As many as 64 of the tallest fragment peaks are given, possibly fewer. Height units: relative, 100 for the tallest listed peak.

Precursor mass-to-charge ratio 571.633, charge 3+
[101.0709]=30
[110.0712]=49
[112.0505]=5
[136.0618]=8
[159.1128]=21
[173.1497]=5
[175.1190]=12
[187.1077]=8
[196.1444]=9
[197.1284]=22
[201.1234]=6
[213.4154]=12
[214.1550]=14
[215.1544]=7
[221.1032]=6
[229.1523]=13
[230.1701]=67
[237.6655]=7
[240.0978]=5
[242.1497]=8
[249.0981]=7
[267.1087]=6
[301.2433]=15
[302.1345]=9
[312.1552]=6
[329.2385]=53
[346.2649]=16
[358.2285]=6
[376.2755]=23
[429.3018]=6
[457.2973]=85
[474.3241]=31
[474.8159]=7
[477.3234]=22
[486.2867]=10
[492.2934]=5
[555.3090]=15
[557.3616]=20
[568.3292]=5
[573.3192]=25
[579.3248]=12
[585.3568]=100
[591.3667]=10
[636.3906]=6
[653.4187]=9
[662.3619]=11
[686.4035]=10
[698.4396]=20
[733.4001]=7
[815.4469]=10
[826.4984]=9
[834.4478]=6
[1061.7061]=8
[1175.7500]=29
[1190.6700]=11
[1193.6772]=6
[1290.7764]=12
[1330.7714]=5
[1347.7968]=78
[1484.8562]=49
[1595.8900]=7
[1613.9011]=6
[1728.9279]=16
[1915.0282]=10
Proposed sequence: [+229.1629]-QQSLETAM[+15.9949]SFVAR 0.90
Chemical formula: C70[13C]4H122N19[15N]O24S
Calculated mass: 1711.8766 Da
Bond coverage: 8 of 12
Organism: Homo sapiens
Explained peaks:
m/z 175.1190: y1
m/z 492.2934: y4
m/z 579.3248: y5
m/z 358.2285: b1
m/z 486.2867: b2
m/z 573.3192: b3
m/z 686.4035: b4
m/z 815.4469: b5
m/z 662.3619: y6-CH4SO
m/z 733.4001: y7-CH4SO
m/z 834.4478: y8-CH4SO
m/z 555.3090: b3-H2O
m/z 101.0709: imm. Q
m/z 230.1701: intact tag

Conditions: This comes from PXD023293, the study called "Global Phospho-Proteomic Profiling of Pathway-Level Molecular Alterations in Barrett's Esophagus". Sample species: Homo sapiens. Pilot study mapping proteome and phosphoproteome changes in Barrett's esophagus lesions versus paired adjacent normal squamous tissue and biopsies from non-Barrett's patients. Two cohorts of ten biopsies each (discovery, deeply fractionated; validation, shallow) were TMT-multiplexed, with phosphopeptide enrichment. Recorded for this sample: material: esophageal biopsy; multiplexed: Barrett's esophagus, paired adjacent normal and non-Barrett's control biopsies. The digesting enzyme was trypsin. Measurements were performed with Q Exactive HF-X as the instrument. These are deconvoluted peaks, so an ion of higher charge, the precursor included, can appear at its 1+ m/z.